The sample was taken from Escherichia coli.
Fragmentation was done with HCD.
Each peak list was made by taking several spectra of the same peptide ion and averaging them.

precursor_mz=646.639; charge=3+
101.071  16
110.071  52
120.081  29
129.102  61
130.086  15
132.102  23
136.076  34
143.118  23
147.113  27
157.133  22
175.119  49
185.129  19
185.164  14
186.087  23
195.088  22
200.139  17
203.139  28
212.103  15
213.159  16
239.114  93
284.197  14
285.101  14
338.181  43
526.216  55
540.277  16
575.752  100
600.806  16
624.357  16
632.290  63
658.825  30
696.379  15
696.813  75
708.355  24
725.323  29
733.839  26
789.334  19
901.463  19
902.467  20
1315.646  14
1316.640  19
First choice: HM(ox)TADAAAHEVIEGQASAL - 0.99
Chemical formula: C80H128N24O30S
Calculated monoisotopic mass: 1936.8949 Da
Bonds covered: 8 of 18
From protein: Phosphoenolpyruvate-protein phosphotransferase (ptsI, P08839)
Protein's organism: Escherichia coli
Stretches of unproven order: H1-M2, T3-E10, Q15-S17
Peak identities: 132.102 [y1+ +L]; 203.139 [y2+ +A]; 285.101 [b2+ +HM(ox)]; 526.216 [b10++]; 575.752 [b11++ +V]; 632.290 [b12++ +I]; 696.813 [b13++ +E]; 725.323 [b14++ +G]; 185.129 [y2-H2O+]; 101.071 [immonium Q]; 110.071 [immonium H]